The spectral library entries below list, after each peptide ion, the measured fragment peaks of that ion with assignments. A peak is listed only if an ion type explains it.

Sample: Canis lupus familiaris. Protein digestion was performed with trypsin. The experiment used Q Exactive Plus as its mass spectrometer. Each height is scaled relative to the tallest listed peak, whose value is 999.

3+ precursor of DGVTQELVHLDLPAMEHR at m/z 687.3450
> 110.07	999 H immonium
> 740.35	359 y(6)
> 175.12	344 y(1)
> 312.18	278 y(2)
> 968.46	237 y(8)
> 853.43	198 y(7)
> 1218.62	197 y(10)
> 173.06	190 b(2)
> 359.16	190 int. TQE
> 1081.55	164 y(9)
> 272.12	125 b(3)
> 366.18	123 int. HLD
> 244.13	115 a(3)
> 101.07	113 Q immonium
> 643.30	112 y(5)
> 572.25	99 y(4)
> 370.68	98 y(6)++
> 609.81	75 y(10)++
> 479.26	74 int. ELVH
> 373.17	68 b(4)
> 145.06	65 a(2)
Probability: 99%